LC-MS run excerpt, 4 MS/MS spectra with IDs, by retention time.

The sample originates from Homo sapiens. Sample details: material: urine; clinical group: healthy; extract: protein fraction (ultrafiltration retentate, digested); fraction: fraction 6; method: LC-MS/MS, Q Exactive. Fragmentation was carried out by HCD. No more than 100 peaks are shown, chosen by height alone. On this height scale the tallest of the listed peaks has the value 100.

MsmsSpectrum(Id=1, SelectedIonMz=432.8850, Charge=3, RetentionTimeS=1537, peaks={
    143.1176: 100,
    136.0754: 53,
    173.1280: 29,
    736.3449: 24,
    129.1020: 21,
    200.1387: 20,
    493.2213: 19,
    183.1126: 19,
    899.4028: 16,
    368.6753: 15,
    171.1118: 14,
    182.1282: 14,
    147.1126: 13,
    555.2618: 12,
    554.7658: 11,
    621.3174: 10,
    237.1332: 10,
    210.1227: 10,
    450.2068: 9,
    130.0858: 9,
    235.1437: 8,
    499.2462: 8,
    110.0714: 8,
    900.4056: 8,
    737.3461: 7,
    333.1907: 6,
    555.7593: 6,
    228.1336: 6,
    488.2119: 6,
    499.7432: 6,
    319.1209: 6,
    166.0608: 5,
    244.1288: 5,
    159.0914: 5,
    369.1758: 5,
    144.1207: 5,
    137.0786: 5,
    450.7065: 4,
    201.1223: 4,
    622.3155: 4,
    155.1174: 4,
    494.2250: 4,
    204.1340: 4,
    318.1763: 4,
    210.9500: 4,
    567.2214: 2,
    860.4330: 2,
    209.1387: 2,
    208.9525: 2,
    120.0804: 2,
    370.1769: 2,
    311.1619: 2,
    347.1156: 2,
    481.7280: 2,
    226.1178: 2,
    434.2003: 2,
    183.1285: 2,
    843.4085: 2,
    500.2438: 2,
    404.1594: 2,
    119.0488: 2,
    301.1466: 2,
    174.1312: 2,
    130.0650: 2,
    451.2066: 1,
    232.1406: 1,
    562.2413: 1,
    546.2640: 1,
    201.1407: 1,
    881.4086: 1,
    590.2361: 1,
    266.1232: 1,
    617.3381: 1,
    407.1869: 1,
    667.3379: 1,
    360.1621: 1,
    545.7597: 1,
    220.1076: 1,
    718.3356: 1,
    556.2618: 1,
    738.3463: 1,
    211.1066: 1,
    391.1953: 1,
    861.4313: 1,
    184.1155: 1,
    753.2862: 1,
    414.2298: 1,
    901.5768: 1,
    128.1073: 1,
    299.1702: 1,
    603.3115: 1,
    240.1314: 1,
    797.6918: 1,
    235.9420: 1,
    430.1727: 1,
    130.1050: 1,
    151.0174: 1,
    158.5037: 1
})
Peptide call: GLQVYN[Deamidated]KC[Carbamidomethyl]WK
Posterior probability: 99%
Share of listed intensity explained: 67%
Taxon: Homo sapiens
Precursor neutral mass: 1295.633 Da
Stretches of unproven order: G1-L2
Matched peaks: y1-18 = 129.1020; y1-17 = 130.0858; y1-18+i = 130.1050; Y immonium = 136.0754; Y immonium+i = 137.0786; a2 = 143.1176; a2+i = 144.1207; y1 = 147.1126; W immonium = 159.0914; b2 = 171.1118; internal QV-28 = 200.1387; internal QV-28+i = 201.1407; internal QV = 228.1336; internal N[Deamidated]K = 244.1288; b3 = 299.1702; y4^2 = 311.1619; internal C[Carbamidomethyl]W-28 = 319.1209; y2 = 333.1907; internal C[Carbamidomethyl]W = 347.1156; y5-17^2 = 360.1621; y5^2 = 368.6753; y5^2+i = 369.1758; internal QVY = 391.1953; internal N[Deamidated]KC[Carbamidomethyl] = 404.1594; y6^2 = 450.2068; y6^2+i = 450.7065; y6^2+2i = 451.2066; y3 = 493.2213; y3+i = 494.2250; y8-17^2 = 555.2618; y8-17^2+i = 555.7593; y8-17^2+2i = 556.2618; internal YN[Deamidated]KC[Carbamidomethyl] = 567.2214; internal N[Deamidated]KC[Carbamidomethyl]W = 590.2361; y4 = 621.3174; y4+i = 622.3155; y5 = 736.3449; y5+i = 737.3461; y5+2i = 738.3463; y6 = 899.4028; y6+i = 900.4056

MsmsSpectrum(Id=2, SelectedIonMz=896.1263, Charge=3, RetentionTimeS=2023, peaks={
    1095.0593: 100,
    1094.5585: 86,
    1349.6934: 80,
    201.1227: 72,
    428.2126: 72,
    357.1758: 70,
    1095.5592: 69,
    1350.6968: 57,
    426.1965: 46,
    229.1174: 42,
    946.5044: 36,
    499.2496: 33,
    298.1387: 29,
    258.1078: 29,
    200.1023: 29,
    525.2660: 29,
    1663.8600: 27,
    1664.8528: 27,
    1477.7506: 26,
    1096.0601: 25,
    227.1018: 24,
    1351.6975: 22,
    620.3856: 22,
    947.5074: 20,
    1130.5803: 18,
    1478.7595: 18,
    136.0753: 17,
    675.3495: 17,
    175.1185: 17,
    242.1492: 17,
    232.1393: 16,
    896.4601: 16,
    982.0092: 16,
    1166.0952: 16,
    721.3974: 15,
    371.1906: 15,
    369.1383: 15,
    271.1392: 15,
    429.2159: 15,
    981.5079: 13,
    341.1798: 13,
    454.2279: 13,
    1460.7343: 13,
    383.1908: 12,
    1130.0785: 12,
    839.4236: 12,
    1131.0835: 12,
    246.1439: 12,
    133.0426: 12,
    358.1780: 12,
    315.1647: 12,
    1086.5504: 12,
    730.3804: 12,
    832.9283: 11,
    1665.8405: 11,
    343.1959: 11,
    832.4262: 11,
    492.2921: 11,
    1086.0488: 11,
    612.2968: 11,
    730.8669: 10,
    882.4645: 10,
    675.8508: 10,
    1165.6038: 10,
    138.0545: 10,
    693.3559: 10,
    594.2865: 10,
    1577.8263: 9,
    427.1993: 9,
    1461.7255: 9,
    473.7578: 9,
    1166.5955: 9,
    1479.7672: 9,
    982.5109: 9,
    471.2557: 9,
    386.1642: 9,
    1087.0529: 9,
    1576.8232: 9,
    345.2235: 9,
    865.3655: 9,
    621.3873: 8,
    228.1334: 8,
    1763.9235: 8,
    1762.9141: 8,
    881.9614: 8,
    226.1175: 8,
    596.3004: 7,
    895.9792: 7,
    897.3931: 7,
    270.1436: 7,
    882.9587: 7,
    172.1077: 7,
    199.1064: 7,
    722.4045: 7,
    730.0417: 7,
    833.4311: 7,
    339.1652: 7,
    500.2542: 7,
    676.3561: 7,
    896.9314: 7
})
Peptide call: DLQAAPEAQVSVQPNFQQDKFLGR
Posterior probability: 99%
Share of listed intensity explained: 81%
Taxon: Homo sapiens
Precursor neutral mass: 2685.357 Da
Stretches of unproven order: D1-L2, A8-Q9, P14-D19
Matched peaks: internal QA-28 = 172.1077; y1 = 175.1185; internal PE-28 = 199.1064; internal QA = 200.1023; a2 = 201.1227; internal QP = 226.1175; internal PE = 227.1018; internal QV = 228.1334; b2 = 229.1174; y2 = 232.1393; internal LQ = 242.1492; internal QAA = 271.1392; internal APE = 298.1387; internal QVS = 315.1647; b3-18 = 339.1652; y3 = 345.2235; b3 = 357.1758; b3+i = 358.1780; internal PEAQ = 426.1965; internal PEAQ+i = 427.1993; b4 = 428.2126; b4+i = 429.2159; a5 = 471.2557; y4 = 492.2921; b5 = 499.2496; b5+i = 500.2542; internal PEAQV = 525.2660; b6 = 596.3004; internal PEAQVS = 612.2968; y5 = 620.3856; y5+i = 621.3873; y11^2 = 675.3495; y11^2+i = 675.8508; y11^2+2i = 676.3561; y12-18^2 = 730.3804; y12-17^2 = 730.8669; y14^2 = 832.4262; y14^2+i = 832.9283; y14^2+2i = 833.4311; y15^2 = 881.9614; y15^2+i = 882.4645; y15^2+2i = 882.9587; y17^2 = 981.5079; y17^2+i = 982.0092; y17^2+2i = 982.5109; y19-17^2 = 1086.0488; y19-17^2+i = 1086.5504; y19-17^2+2i = 1087.0529; y19^2 = 1094.5585; y19^2+i = 1095.0593; y19^2+2i = 1095.5592; y19^2+3i = 1096.0601; y20^2 = 1130.0785; y20^2+i = 1130.5803; y20^2+2i = 1131.0835; y21^2 = 1165.6038; y21^2+i = 1166.0952; y21^2+2i = 1166.5955; y11 = 1349.6934; y11+i = 1350.6968; y11+2i = 1351.6975; y12-17 = 1460.7343; y12-17+i = 1461.7255; y12 = 1477.7506; y12+i = 1478.7595; y12+2i = 1479.7672; y13 = 1576.8232; y13+i = 1577.8263; y14 = 1663.8600; y14+i = 1664.8528; y15 = 1762.9141; y15+i = 1763.9235

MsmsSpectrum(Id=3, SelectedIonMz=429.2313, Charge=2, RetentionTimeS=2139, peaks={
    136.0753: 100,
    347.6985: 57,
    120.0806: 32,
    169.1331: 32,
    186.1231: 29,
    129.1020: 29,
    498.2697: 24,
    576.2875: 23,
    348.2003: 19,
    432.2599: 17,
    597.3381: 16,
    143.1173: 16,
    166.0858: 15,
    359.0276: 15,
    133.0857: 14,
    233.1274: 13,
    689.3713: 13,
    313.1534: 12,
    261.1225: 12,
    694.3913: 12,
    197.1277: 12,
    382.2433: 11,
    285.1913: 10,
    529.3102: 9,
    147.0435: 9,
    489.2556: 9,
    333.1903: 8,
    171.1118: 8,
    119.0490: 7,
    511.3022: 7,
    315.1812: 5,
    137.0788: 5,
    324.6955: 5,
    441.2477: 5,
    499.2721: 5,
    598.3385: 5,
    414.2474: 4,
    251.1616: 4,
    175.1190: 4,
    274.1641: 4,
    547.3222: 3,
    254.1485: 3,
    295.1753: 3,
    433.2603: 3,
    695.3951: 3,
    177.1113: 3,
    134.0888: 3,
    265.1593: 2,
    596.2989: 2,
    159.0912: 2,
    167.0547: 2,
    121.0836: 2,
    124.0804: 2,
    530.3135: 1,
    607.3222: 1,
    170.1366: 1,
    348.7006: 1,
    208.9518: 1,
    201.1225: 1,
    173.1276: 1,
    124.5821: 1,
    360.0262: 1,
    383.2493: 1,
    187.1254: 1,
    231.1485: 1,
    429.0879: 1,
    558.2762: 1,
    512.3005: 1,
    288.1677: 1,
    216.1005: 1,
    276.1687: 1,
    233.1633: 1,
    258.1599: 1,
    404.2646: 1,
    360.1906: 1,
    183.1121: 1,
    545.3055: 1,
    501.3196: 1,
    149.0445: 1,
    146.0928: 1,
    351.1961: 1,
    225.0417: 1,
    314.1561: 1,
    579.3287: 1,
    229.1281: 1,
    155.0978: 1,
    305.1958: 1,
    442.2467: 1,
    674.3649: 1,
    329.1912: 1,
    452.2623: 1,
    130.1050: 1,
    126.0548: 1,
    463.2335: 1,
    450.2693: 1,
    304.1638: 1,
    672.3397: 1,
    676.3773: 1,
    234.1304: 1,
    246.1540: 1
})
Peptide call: YPVGKFF
Posterior probability: 99%
Share of listed intensity explained: 68%
Taxon: Homo sapiens
Precursor neutral mass: 856.448 Da
Stretches of unproven order: none
Matched peaks: F immonium = 120.0806; F immonium+i = 121.0836; Y immonium = 136.0753; Y immonium+i = 137.0788; y1 = 166.0858; internal PV-28 = 169.1331; internal PV-28+i = 170.1366; internal GK = 186.1231; internal GK+i = 187.1254; internal PV = 197.1277; a2 = 233.1274; a2+i = 234.1304; internal PVG = 254.1485; b2 = 261.1225; internal KF = 276.1687; internal VGK = 285.1913; y2 = 313.1534; y2+i = 314.1561; internal GKF = 333.1903; y6^2 = 347.6985; y6^2+i = 348.2003; y6^2+2i = 348.7006; b3 = 360.1906; internal PVGK = 382.2433; internal PVGK+i = 383.2493; internal VGKF = 432.2599; internal VGKF+i = 433.2603; y3 = 441.2477; y3+i = 442.2467; y4 = 498.2697; y4+i = 499.2721; internal PVGKF = 529.3102; internal PVGKF+i = 530.3135; b5 = 545.3055; y5 = 597.3381; y5+i = 598.3385; b6-18 = 674.3649; y6 = 694.3913; y6+i = 695.3951

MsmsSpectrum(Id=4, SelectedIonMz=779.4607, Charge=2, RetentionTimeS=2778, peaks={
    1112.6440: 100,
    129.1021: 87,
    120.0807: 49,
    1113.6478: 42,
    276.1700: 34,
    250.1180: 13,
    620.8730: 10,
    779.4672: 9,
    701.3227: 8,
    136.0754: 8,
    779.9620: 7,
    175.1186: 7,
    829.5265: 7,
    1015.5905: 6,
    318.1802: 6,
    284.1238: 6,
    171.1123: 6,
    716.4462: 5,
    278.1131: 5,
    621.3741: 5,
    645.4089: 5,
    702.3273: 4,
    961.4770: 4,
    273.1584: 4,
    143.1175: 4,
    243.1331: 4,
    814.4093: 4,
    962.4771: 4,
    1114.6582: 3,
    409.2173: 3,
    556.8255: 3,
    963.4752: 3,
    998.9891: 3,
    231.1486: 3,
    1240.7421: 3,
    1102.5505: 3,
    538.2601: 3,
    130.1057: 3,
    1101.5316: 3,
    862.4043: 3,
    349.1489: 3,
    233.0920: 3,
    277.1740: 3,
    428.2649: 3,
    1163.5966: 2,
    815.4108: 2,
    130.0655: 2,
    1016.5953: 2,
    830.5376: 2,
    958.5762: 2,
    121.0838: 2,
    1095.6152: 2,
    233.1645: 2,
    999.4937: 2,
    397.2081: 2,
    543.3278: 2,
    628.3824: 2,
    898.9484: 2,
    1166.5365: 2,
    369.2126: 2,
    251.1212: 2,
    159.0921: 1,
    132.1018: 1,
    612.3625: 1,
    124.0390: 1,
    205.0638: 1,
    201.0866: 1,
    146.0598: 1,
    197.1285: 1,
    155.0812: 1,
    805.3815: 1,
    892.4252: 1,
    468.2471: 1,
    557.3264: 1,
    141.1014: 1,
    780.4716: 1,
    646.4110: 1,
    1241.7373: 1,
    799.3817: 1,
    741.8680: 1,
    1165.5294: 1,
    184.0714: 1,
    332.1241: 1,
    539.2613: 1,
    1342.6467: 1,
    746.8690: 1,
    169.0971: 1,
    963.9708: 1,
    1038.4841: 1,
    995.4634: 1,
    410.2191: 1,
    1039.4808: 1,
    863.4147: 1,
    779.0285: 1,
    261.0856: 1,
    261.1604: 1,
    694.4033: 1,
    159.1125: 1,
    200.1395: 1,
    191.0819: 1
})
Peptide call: GLFKPGEIAPLLFR
Posterior probability: 99%
Share of listed intensity explained: 59%
Taxon: Homo sapiens
Precursor neutral mass: 1556.907 Da
Stretches of unproven order: G1-L2, P10-F13
Matched peaks: F immonium = 120.0807; F immonium+i = 121.0838; internal AP-28 = 141.1014; a2 = 143.1175; internal PG = 155.0812; internal AP = 169.0971; b2 = 171.1123; y1 = 175.1186; internal LF-28 = 233.1645; internal EI = 243.1331; internal LF = 261.1604; internal FK = 276.1700; internal FK+i = 277.1740; internal PGE = 284.1238; b3 = 318.1802; internal PGEI = 397.2081; b4-18 = 428.2649; internal PGEIA = 468.2471; b5 = 543.3278; y10^2 = 556.8255; y10^2+i = 557.3264; y11-17^2 = 612.3625; y11^2 = 620.8730; y11^2+i = 621.3741; y5-17 = 628.3824; y5 = 645.4089; y5+i = 646.4110; y12^2 = 694.4033; y6 = 716.4462; y7 = 829.5265; y8 = 958.5762; y9 = 1015.5905; y9+i = 1016.5953; y10-17 = 1095.6152; y10 = 1112.6440; y10+i = 1113.6478; y10+2i = 1114.6582; y11 = 1240.7421; y11+i = 1241.7373